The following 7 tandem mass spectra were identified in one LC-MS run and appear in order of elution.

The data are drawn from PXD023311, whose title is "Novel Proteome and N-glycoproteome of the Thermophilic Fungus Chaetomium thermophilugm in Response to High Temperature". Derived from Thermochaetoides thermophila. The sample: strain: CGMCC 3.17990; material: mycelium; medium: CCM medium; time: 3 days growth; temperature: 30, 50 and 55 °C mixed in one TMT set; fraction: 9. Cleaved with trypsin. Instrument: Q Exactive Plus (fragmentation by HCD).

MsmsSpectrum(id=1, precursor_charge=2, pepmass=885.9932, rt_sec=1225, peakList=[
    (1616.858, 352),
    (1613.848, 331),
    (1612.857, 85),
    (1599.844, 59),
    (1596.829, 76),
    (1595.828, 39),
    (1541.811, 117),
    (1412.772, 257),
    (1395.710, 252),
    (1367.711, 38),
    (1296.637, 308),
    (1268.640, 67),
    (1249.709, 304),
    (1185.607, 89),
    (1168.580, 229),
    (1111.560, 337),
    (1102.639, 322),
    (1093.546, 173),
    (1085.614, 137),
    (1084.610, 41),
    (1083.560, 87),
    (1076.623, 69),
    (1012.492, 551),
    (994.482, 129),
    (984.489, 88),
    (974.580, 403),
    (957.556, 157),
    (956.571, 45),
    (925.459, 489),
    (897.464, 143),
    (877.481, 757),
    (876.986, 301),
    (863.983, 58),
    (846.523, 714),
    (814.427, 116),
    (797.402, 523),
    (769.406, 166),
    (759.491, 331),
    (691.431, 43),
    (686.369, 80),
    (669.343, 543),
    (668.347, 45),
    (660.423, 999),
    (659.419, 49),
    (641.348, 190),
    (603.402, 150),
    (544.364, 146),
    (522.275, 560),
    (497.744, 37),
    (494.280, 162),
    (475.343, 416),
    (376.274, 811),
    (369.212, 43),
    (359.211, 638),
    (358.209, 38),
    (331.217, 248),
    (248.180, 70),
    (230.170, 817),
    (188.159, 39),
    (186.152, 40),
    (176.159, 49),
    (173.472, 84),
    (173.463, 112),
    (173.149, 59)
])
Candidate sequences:
  (tmt)-EYFQQSVGQVK(tmt) [very high, 99%]
Species: Chaetomium thermophilum | Cleavage: one end was not made by the enzyme
Annotated peaks:
whole tag: 230.17
a1+: 331.22
b1+: 359.21
y1+: 376.27
y2+: 475.34
a2+: 494.28
b2+: 522.28
y3+: 603.40
a3+: 641.35
y4+: 660.42
b3+: 669.34
y5+: 759.49
a4+: 769.41
b4+: 797.40
y6+: 846.52
p-H2O++: 876.99
p-NH3++: 877.48
a5+: 897.46
b5+: 925.46
y7-H2O+: 956.57
y7-NH3+: 957.56
y7+: 974.58
b6-H2O+: 994.48
b6+: 1012.49
a7+: 1083.56
y8-NH3+: 1085.61
b7-H2O+: 1093.55
y8+: 1102.64
b7+: 1111.56
b8+: 1168.58
y9+: 1249.71
a9+: 1268.64
b9+: 1296.64
a10+: 1367.71
b10+: 1395.71
y10+: 1412.77

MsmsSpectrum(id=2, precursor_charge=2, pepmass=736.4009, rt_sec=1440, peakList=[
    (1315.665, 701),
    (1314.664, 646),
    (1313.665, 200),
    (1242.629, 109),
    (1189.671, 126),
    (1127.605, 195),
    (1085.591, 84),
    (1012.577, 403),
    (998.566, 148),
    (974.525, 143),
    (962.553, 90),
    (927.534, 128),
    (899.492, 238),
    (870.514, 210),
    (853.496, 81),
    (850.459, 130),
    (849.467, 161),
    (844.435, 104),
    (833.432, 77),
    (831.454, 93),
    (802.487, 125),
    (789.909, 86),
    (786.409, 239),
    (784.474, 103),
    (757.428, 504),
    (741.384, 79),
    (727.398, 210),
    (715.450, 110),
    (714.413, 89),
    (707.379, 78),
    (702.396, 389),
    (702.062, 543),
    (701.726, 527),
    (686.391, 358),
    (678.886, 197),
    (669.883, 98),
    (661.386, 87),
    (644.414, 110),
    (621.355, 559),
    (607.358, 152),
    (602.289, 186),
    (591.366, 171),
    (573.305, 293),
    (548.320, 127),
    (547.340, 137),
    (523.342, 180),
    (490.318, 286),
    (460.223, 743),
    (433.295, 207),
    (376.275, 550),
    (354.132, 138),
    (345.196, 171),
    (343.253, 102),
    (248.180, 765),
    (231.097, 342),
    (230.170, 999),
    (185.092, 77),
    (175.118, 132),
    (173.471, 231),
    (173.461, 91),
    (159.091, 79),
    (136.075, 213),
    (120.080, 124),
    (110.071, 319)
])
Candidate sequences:
  (tmt)-DDILALGASRPD [very high, 99%]
Species: Chaetomium thermophilum | Cleavage: one end was not made by the enzyme
Annotated peaks:
whole tag: 230.17
y2+: 231.10
b1+: 345.20
b2+: 460.22
b3+: 573.31
y6+: 602.29
b10++: 621.36
b11++: 669.88
b4+: 686.39
p-H2O++: 727.40
b5+: 757.43
y8+: 786.41
b6+: 870.51
y9+: 899.49
b7+: 927.53
b8+: 998.57
y10+: 1012.58
y11+: 1127.61

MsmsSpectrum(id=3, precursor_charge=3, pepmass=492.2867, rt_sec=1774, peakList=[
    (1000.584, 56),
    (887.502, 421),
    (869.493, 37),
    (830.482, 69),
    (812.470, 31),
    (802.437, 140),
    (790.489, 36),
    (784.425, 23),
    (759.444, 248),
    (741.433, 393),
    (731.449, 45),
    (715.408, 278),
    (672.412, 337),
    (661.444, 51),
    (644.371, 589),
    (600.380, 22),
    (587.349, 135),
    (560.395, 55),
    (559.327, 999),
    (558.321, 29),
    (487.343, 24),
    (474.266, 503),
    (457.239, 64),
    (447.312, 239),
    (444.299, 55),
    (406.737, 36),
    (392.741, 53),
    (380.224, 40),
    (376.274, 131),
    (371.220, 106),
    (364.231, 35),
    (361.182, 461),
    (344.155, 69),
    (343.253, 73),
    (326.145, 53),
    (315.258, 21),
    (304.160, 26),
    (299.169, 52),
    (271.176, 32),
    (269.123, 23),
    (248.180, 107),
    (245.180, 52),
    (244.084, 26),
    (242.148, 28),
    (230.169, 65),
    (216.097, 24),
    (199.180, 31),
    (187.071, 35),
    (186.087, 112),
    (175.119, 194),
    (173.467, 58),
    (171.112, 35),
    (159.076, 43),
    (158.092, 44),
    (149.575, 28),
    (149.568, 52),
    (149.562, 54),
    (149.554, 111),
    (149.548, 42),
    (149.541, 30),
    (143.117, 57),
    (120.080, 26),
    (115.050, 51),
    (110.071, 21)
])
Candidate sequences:
  (tmt)-LTDLSAGLLGER via the M+1 peak [very high, 99%]
Species: Chaetomium thermophilum
Annotated peaks:
internal-GL-CO: 143.12
y1-NH3+: 158.09
internal-SA: 159.08
internal-GL: 171.11
y1+: 175.12
internal-GE: 187.07
internal-SAG: 216.10
whole tag: 230.17
internal-AGL: 242.15
y2+: 304.16
a1+: 315.26
b1+: 343.25
y3-NH3+: 344.16
y3+: 361.18
b2+: 444.30
y4-NH3+: 457.24
y4+: 474.27
b3+: 559.33
y5+: 587.35
y6+: 644.37
b4+: 672.41
y7+: 715.41
a5+: 731.45
b5-H2O+: 741.43
b5+: 759.44
y8-H2O+: 784.43
y8+: 802.44
b6-H2O+: 812.47
b6+: 830.48
b7-H2O+: 869.49
b7+: 887.50
b8+: 1000.58

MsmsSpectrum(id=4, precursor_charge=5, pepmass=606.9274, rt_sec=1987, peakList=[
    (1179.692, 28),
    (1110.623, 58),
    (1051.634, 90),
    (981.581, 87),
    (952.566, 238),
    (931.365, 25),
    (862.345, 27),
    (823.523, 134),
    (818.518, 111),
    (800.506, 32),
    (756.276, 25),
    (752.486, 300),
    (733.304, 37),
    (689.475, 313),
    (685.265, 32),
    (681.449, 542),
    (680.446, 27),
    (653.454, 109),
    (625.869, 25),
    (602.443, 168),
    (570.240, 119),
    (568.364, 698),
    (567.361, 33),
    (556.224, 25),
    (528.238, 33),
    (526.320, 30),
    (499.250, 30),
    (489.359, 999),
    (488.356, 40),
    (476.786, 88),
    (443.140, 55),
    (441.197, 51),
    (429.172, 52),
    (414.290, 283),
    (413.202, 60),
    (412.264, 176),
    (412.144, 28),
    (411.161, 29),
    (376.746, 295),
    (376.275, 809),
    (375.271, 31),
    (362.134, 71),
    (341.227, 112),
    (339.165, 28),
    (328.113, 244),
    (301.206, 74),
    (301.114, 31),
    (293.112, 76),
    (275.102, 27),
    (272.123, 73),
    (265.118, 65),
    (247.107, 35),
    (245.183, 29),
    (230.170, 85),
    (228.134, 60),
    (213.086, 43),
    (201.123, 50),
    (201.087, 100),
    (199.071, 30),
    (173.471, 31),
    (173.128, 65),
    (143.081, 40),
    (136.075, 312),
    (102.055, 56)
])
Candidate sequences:
  (tmt)-ALPGLAAEVQANDPDDIEYESLLK(tmt) via the M+1 peak [very high, 98%]
Species: Chaetomium thermophilum
Annotated peaks:
E immonium: 102.06
Y immonium: 136.08
internal-AA: 143.08
internal-SL-CO: 173.13
internal-AE: 201.09
internal-SL: 201.12
internal-DP: 213.09
internal-VQ: 228.13
whole tag: 230.17
y2++: 245.18
internal-EY-CO: 265.12
internal-AAE: 272.12
internal-EY-H2O: 275.10
internal-EY: 293.11
internal-AND: 301.11
b1+: 301.21
internal-DPD: 328.11
y1+: 376.28
b2+: 414.29
internal-QAND: 429.17
internal-PDDI: 441.20
internal-DPDD: 443.14
y2+: 489.36
b4+: 568.36
internal-PDDIE: 570.24
y3+: 602.44
a5+: 653.45
b5+: 681.45
y4+: 689.48
internal-PDDIEY: 733.30
b6+: 752.49
y5-H2O+: 800.51
y5+: 818.52
b7+: 823.52
b8+: 952.57
y6+: 981.58
b9+: 1051.63
y7+: 1110.62
b10+: 1179.69

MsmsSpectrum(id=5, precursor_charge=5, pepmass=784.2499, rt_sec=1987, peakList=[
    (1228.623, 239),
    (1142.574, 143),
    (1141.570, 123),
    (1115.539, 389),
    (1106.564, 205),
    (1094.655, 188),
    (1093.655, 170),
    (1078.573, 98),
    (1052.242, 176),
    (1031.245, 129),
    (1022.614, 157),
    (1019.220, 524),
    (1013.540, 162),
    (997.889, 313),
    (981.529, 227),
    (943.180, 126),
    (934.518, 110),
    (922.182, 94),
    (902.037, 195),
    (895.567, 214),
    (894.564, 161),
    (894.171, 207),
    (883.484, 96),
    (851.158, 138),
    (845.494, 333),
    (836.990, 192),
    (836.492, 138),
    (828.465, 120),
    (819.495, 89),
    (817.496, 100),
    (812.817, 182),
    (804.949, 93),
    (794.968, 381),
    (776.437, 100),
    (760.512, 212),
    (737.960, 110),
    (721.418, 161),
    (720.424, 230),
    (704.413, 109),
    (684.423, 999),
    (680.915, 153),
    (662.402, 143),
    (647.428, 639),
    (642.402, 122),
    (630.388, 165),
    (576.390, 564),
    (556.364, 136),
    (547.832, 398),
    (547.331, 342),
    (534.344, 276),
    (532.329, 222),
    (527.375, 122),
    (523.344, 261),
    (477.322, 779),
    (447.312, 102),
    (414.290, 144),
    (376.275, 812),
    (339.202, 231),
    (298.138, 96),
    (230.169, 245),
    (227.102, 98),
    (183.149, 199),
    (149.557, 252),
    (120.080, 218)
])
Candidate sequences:
  (tmt)-SLFEK(tmt)PVTIDTIFEK(tmt)DEM(ox)IDVIAVTK(tmt) via the M+3 peak [very high, 99%]
Species: Chaetomium thermophilum
Annotated peaks:
F immonium: 120.08
whole tag: 230.17
y1+: 376.28
y2+: 477.32
b5++: 532.33
y3+: 576.39
b7++: 630.39
y4+: 647.43
b8++: 680.92
y5+: 760.51
b10++: 794.97
b15+++: 812.82
b11-H2O++: 836.49
b11-H2O++ isotope: 836.99
b11++: 845.49
b16+++: 851.16
b17+++: 894.17
b12++: 902.04
b18+++: 943.18
b20+++: 1019.22
b21+++: 1052.24

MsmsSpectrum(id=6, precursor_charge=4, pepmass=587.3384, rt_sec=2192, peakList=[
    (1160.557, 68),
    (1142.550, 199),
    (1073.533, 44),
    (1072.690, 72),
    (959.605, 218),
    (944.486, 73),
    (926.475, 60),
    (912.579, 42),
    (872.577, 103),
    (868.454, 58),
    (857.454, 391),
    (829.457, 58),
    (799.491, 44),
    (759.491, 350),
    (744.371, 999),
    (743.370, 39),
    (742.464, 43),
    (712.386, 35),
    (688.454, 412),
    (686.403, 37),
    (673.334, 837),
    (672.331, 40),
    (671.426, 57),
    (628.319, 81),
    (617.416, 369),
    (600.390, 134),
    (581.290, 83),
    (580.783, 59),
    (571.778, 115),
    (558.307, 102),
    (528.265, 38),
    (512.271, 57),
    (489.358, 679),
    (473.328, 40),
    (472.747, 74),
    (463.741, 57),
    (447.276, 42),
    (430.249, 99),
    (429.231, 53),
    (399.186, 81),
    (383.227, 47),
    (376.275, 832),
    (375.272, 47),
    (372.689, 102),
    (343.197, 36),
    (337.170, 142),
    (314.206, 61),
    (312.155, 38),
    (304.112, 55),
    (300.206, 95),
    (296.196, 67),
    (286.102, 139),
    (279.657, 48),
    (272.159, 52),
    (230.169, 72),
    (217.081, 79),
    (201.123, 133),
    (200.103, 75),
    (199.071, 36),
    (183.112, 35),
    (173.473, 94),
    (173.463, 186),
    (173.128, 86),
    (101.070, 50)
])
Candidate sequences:
  (tmt)-AEQDALSESILSLAAQLK(tmt) via the M+1 peak [very high, 99%]
Species: Chaetomium thermophilum
Annotated peaks:
Q immonium: 101.07
internal-LS-CO: 173.13
internal-LS-H2O: 183.11
internal-SE-H2O: 199.07
internal-AQ: 200.10
internal-LS: 201.12
internal-SE: 217.08
whole tag: 230.17
internal-ALS: 272.16
internal-SES-H2O: 286.10
internal-SIL-H2O: 296.20
internal-SES: 304.11
internal-SIL: 314.21
internal-SLAA: 343.20
y1+: 376.28
b2+: 430.25
y2+: 489.36
b3+: 558.31
y3-NH3+: 600.39
y3+: 617.42
y4-NH3+: 671.43
b4+: 673.33
y4+: 688.45
y5-NH3+: 742.46
b5+: 744.37
y5+: 759.49
a6+: 829.46
b6+: 857.45
y6+: 872.58
b7-H2O+: 926.48
b7+: 944.49
y7+: 959.61
y8+: 1072.69
b8+: 1073.53
b9-H2O+: 1142.55
b9+: 1160.56

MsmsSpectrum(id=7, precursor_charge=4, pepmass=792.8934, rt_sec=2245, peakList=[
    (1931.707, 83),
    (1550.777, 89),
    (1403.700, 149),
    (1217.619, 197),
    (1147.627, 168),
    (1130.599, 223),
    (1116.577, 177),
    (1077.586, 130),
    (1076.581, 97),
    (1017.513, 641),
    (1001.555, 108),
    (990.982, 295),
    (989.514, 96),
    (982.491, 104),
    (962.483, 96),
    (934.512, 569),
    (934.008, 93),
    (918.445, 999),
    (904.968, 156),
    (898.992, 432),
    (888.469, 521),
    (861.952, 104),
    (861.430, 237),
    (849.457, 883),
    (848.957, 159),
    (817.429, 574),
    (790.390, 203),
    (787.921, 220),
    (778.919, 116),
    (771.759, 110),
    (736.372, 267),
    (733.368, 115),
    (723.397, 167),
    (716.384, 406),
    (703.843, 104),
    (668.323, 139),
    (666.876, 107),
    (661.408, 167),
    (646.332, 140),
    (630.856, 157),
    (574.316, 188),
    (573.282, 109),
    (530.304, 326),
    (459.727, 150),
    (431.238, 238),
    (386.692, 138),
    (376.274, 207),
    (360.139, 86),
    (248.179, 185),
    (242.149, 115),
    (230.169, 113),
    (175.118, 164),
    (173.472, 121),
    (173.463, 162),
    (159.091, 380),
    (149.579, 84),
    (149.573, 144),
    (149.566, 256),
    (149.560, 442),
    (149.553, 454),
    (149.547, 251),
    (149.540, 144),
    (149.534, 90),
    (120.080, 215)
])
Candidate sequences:
  (tmt)-NNSTSGAGVLQTEEFWTDLATWVQQR via the M+1 peak [very high, 98%]
Species: Chaetomium thermophilum
Annotated peaks:
F immonium: 120.08
W immonium: 159.09
y1+: 175.12
whole tag: 230.17
internal-LQ: 242.15
internal-TEE: 360.14
y3+: 431.24
y4+: 530.30
b4+: 646.33
y5+: 716.38
b5+: 733.37
b6+: 790.39
y6+: 817.43
b7+: 861.43
y7+: 888.47
b8+: 918.45
a9+: 989.51
y8+: 1001.56
b9+: 1017.51
y9+: 1116.58
b10+: 1130.60
y10+: 1217.62
y11+: 1403.70
y12+: 1550.78